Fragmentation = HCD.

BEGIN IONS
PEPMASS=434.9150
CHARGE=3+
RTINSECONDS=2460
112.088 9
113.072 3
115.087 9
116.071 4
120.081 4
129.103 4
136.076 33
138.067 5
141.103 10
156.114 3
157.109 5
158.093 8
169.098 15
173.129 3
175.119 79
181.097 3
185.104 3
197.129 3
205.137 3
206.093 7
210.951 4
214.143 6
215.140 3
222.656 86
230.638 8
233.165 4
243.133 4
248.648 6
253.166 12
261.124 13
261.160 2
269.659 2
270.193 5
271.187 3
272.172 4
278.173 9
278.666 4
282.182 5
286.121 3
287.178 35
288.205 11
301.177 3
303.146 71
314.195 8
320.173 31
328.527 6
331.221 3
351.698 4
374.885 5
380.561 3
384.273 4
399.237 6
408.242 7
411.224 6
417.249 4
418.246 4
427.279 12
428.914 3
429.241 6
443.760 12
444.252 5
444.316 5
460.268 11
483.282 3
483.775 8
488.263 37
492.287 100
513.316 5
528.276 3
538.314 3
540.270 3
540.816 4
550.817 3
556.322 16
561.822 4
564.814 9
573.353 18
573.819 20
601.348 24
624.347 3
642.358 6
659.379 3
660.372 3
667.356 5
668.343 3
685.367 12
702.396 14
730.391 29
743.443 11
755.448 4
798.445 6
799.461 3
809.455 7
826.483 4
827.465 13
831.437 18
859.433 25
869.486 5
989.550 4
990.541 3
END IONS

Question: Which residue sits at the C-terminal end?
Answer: Arginine (R)

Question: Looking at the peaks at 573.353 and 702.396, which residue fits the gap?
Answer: The distance between the peaks is 129.043, which fits the residue mass of glutamate (E), 129.043.

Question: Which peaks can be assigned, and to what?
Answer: y(1) = 175.12, y(2) = 331.22, y(3)++ = 222.66, y(4) = 573.35, y(4)++ = 287.18, y(5) = 702.40, y(5)++ = 351.70, y(6)++ = 408.24, y(7)++ = 443.76, y(8)++ = 492.29, y(8)+++ = 328.53, y(9)+++ = 380.56, b(2) = 320.17, b(4) = 488.26, b(5) = 601.35, b(5)++ = 301.18, b(6) = 730.39, b(7) = 859.43, b(9)++ = 564.81, y(1)-H2O = 157.11, y(1)-NH3 = 158.09, y(2)-NH3 = 314.20, y(3)-NH3 = 427.28, y(3)-NH3++ = 214.14, y(4)-NH3 = 556.32, y(4)-H2O++ = 278.17, y(4)-NH3++ = 278.67, y(5)-NH3 = 685.37, y(6)-NH3 = 798.45, y(6)-H2O++ = 399.24, y(7)-NH3 = 869.49, y(8)-H2O++ = 483.28, y(8)-NH3++ = 483.78, y(9)-NH3++ = 561.82, b(2)-NH3 = 303.15, a(4) = 460.27, a(7) = 831.44, precursor-H2O+++ = 428.91, precursor-NH3+++ = 429.24, int(PA-CO) = 141.10, int(PA) = 169.10, int(LE-CO) = 215.14, int(LE) = 243.13, int(LR) = 270.19, int(PAL) = 282.18, int(PALE) = 411.22, int(EELR) = 528.28, int(PALEE) = 540.27, immonium R-NH3 = 112.09, immonium Y = 136.08

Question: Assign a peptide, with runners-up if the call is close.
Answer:
1. YRPALEELRR, probability 99%